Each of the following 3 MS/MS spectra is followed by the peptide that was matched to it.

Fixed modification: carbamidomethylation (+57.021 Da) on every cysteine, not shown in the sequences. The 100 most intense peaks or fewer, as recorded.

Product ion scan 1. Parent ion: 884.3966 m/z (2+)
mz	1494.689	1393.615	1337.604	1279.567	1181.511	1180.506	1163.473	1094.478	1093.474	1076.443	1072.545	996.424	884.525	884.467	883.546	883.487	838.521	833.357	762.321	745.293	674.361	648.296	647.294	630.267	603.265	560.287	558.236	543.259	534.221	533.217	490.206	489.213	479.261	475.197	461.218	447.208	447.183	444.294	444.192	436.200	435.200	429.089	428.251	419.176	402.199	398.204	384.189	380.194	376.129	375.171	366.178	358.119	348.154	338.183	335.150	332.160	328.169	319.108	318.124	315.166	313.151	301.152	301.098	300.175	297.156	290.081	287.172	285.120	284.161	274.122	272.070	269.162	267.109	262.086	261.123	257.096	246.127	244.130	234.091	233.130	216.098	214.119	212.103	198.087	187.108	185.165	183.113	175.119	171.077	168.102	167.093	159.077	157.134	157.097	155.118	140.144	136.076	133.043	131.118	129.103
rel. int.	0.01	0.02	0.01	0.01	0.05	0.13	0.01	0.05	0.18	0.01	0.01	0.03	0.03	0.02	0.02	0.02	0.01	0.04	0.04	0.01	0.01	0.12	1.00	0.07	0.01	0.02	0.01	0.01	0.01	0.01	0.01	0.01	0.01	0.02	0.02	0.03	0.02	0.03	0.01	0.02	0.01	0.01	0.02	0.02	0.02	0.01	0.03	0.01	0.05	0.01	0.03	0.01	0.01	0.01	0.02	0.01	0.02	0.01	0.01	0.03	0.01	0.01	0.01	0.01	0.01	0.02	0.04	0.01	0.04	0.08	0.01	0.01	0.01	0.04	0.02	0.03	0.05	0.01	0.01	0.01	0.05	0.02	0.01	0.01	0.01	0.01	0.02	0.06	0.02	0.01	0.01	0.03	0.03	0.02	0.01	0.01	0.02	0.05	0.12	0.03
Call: LCTGGVSPYADPNTCR (0.99)
Precursor mass error: +4.0 ppm
Order not fixed by the main ion series: L1-C2, P12-N13
Peak identities: 129.103 internal-GV-CO | 133.043 imm. C(cam) | 136.076 imm. Y | 157.097 internal-GV | 159.077 internal-TG | 175.119 y1+ | 187.108 internal-VS | 198.087 internal-NT-H2O | 212.103 internal-PN | 214.119 internal-GGV | 216.098 internal-NT | 233.130 internal-PY-CO | 234.091 internal-CT-CO | 244.130 internal-GVS | 246.127 a2+ | 261.123 internal-PY | 262.086 internal-CT | 274.122 b2+ | 284.161 internal-VSP | 301.098 internal-CTG-H2O | 301.152 internal-GGVS | 313.151 internal-PNT | 315.166 internal-TGGV | 318.124 y2-NH3+ | 319.108 internal-CTG | 332.160 internal-PYA | 335.150 y2+ | 348.154 internal-SPY | 358.119 internal-NTC-H2O | 375.171 b3+ | 376.129 internal-NTC | 436.200 y3+ | 461.218 a5+ | 489.213 b5+ | 490.206 y8-NH3++ | 533.217 y4-NH3+ | 630.267 y5-NH3+ | 647.294 y5+ | 648.296 y5+ isotope | 745.293 y6-NH3+ | 762.321 y6+ | 833.357 y7+ | 996.424 y8+ | 1076.443 y9-NH3+ | 1093.474 y9+ | 1094.478 y9+ isotope | 1163.473 y10-NH3+ | 1180.506 y10+ | 1181.511 y10+ isotope | 1279.567 y11+ | 1393.615 y13+

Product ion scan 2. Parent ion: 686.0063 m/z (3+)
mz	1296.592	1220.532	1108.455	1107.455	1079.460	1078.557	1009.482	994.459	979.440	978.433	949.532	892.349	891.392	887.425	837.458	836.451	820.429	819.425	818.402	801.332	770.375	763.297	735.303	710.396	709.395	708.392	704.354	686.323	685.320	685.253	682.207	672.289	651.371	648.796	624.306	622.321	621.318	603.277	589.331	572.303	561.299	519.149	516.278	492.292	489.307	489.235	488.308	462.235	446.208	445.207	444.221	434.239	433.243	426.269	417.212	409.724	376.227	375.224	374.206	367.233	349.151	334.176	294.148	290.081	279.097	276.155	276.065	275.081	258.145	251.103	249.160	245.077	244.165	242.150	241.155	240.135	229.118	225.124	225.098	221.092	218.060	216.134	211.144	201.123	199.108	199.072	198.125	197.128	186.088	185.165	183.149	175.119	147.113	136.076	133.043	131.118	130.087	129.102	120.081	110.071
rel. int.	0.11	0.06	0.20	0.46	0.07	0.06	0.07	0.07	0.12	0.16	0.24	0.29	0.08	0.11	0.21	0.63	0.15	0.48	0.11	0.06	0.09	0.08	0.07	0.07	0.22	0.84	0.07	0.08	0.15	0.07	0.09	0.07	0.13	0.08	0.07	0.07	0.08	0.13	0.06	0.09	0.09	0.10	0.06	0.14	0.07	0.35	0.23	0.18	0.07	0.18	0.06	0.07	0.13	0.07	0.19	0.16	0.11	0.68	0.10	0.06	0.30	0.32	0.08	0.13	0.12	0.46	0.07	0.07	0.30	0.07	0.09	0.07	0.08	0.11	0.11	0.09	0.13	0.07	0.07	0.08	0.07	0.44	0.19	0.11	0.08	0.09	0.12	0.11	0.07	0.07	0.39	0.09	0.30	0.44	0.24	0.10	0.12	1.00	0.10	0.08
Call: SKPIYDGGCEIQGYIVEK (0.99)
Precursor mass error: -0.6 ppm
Order not fixed by the main ion series: S1-K2, P3-I4
Peak identities: 129.102 y1-H2O+ | 130.087 y1-NH3+ | 133.043 imm. C(cam) | 136.076 imm. Y | 147.113 y1+ | 183.149 internal-PI-CO | 186.088 internal-QG | 198.125 b2-H2O+ | 199.108 b2-NH3+ | 201.123 internal-VE-CO | 211.144 internal-PI | 216.134 b2+ | 218.060 internal-GC | 221.092 internal-GY | 229.118 internal-VE | 242.150 internal-IQ | 251.103 internal-YD-CO | 258.145 y2-H2O+ | 275.081 internal-GGC | 276.155 y2+ | 279.097 internal-YD | 290.081 internal-CE | 334.176 internal-GYI | 349.151 internal-QGY | 374.206 internal-PIY | 375.224 y3+ | 376.227 y3+ isotope | 409.724 y7-H2O++ | 426.269 b4+ | 433.243 internal-GYIV | 462.235 internal-IQGY | 488.308 y4+ | 489.235 internal-PIYD | 489.307 y4+ isotope | 572.303 b5-NH3+ | 589.331 b5+ | 603.277 internal-PIYDGG | 651.371 y5+ | 704.354 b6+ | 708.392 y6+ | 709.395 y6+ isotope | 710.396 y6+ 2nd isotope | 818.402 b8+ | 819.425 y7-NH3+ | 820.429 y7-NH3+ isotope | 836.451 y7+ | 837.458 y7+ isotope | 949.532 y8+ | 978.433 b9+ | 979.440 b9+ isotope

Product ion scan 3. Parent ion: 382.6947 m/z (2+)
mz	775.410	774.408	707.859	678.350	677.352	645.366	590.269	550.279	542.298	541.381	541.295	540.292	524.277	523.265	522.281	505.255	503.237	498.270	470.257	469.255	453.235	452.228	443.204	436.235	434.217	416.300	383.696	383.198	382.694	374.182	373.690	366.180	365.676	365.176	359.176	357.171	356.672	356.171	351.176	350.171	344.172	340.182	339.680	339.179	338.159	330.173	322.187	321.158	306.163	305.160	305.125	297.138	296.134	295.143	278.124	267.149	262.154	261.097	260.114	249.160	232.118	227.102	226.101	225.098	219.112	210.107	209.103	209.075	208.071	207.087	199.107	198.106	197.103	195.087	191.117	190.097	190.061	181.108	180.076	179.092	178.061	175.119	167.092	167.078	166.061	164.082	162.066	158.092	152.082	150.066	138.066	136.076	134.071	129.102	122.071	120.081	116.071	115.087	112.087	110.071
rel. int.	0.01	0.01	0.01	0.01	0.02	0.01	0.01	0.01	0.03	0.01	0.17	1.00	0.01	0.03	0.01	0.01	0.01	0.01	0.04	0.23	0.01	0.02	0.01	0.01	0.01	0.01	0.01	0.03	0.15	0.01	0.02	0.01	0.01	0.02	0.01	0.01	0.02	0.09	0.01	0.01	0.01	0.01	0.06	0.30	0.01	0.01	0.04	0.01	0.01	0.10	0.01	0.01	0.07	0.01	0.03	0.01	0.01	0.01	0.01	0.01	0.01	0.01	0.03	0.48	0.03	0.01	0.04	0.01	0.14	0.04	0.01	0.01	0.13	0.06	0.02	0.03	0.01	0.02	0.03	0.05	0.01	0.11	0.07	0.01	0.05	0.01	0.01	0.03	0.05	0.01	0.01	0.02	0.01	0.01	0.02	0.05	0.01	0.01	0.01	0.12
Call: SHAFFR (0.99)
Precursor mass error: -2.2 ppm
Order not fixed by the main ion series: none
Peak identities: 110.071 imm. H | 112.087 imm. R-NH3 | 120.081 imm. F | 158.092 y1-NH3+ | 175.119 y1+ | 181.108 internal-HA-CO | 191.117 internal-AF-CO | 197.103 a2+ | 198.106 a2+ isotope | 207.087 b2-H2O+ | 209.103 internal-HA | 210.107 internal-HA isotope | 219.112 internal-AF | 225.098 b2+ | 226.101 b2+ isotope | 227.102 b2+ 2nd isotope | 267.149 internal-FF-CO | 278.124 b3-H2O+ | 295.143 internal-FF | 296.134 b3+ | 297.138 b3+ isotope | 305.160 y2-NH3+ | 306.163 y2-NH3+ isotope | 322.187 y2+ | 339.179 y5++ | 339.680 y5++ isotope | 340.182 y5++ 2nd isotope | 356.171 internal-HAF | 357.171 internal-HAF isotope | 366.180 internal-AFF | 373.690 precursor-H2O++ | 374.182 precursor-NH3++ | 382.694 precursor++ | 383.198 precursor++ isotope | 383.696 precursor++ 2nd isotope | 443.204 b4+ | 452.228 y3-NH3+ | 453.235 y3-NH3+ isotope | 469.255 y3+ | 470.257 y3+ isotope | 503.237 internal-HAFF | 522.281 y4-H2O+ | 523.265 y4-NH3+ | 540.292 y4+ | 541.295 y4+ isotope | 542.298 y4+ 2nd isotope | 590.269 b5+ | 677.352 y5+ | 678.350 y5+ isotope

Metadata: Derived from Homo sapiens. These are HCD spectra.